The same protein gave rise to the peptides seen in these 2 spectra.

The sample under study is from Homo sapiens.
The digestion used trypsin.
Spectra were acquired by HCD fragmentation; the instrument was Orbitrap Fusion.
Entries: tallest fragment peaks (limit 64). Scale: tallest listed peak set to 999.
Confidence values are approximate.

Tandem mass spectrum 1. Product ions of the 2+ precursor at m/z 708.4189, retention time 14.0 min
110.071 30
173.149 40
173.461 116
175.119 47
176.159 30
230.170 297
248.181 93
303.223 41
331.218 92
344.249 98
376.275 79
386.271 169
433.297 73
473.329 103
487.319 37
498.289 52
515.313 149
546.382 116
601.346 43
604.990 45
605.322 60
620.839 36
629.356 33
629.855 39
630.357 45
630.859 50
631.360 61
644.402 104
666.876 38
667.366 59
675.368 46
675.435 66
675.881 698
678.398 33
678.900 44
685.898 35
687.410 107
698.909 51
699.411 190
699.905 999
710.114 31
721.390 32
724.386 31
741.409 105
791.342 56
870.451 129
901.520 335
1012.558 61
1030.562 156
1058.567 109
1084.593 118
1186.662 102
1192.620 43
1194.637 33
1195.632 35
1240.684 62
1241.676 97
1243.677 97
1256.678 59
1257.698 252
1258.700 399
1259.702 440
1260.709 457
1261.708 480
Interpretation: [TMT6plex]-REPEELGK[TMT6plex]
Est. probability: 99%
Interpreted peaks: 376.275 [y1 +K[TMT6plex]], 433.297 [y2 +G], 546.382 [y3 +L], 901.520 [y6 +PEE], 1030.562 [y7 +E], 386.271 [b1 +[TMT6plex]-R], 515.313 [b2 +E], 741.409 [b4 +PE], 870.451 [b5 +E], 1012.558 [y7-H2O], 498.289 [b2-NH3], 724.386 [b4-NH3], 487.319 [a2], 699.411 [prec-H2O^2+], 699.905 [prec-NH3^2+], 230.170 [tag ion]

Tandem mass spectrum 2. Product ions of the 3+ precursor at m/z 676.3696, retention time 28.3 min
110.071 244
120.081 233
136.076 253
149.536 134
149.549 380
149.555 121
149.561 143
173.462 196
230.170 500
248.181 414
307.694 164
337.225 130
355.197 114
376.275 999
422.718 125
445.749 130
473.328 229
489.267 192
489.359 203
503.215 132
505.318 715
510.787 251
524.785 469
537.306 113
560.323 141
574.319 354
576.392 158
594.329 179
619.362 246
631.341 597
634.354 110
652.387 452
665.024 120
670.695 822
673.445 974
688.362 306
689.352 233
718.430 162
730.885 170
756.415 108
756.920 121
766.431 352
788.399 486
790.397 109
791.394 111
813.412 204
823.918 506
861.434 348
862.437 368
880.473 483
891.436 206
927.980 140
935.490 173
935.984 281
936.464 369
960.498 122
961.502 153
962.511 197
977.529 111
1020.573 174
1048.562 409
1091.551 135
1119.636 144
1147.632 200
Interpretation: [TMT6plex]-LRDFESAVNNFEK[TMT6plex]
Est. probability: 99%
Interpreted peaks: 376.275 [y1 +K[TMT6plex]], 505.318 [y2 +E], 652.387 [y3 +F], 766.431 [y4 +N], 880.473 [y5 +N], 307.694 [b3^2+ +[TMT6plex]-LRD], 445.749 [b5^2+ +FE], 977.529 [b6 +S], 489.267 [b6^2+], 1048.562 [b7 +A], 524.785 [b7^2+], 1147.632 [b8 +V], 574.319 [b8^2+], 631.341 [b9^2+ +N], 688.362 [b10^2+ +N], 962.511 [y6-NH3], 960.498 [b6-NH3], 1020.573 [a7], 1119.636 [a8], 670.695 [prec-NH3^3+], 120.081 [imm F], 230.170 [tag ion]

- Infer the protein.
  Outer dynein arm-docking complex subunit 4 (ODAD4, Q96NG3).

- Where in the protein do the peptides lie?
  LRDFESAVNNFEK (450-462), REPEELGK (644-651).

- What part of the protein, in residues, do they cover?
  The protein has 672 residues and they cover 21 of them (3%).